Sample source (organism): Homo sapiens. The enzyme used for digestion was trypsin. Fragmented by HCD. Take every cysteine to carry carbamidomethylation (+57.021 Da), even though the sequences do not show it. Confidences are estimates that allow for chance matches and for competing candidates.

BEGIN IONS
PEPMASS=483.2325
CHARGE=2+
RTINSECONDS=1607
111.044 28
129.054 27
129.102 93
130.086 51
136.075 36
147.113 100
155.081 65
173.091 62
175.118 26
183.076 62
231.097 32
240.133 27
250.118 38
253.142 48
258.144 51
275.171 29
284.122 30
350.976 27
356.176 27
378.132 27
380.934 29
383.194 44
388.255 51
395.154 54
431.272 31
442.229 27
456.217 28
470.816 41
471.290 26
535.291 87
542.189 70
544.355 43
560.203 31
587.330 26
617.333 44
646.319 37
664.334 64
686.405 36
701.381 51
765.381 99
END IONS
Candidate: EATEM[Oxidation]LQK, very high
Modifications: oxidation on M5
Molecular formula: C39H68N10O16S
Calculated mass: 964.4535 Da
Precursor mass error: -3.2 ppm
Explained intensity: 57%
Bond coverage: 6 of 7
Organism: Homo sapiens
Neutral mass: 964.450 Da
Order taken from the database: E1-A2
Explained peaks: 147.113 -> y1; 275.171 -> y2; 388.255 -> y3; 535.291 -> y4; 664.334 -> y5; 765.381 -> y6; 383.194 -> y6^2+; 129.102 -> y1-H2O; 130.086 -> y1-NH3; 258.144 -> y2-NH3; 471.290 -> y4-CH4SO; 646.319 -> y5-H2O; 701.381 -> y6-CH4SO; 183.076 -> b2-H2O; 284.122 -> b3-H2O; 560.203 -> b5-H2O; 173.091 -> a2; 231.097 -> internal TE; 378.132 -> internal TEM[Oxidation]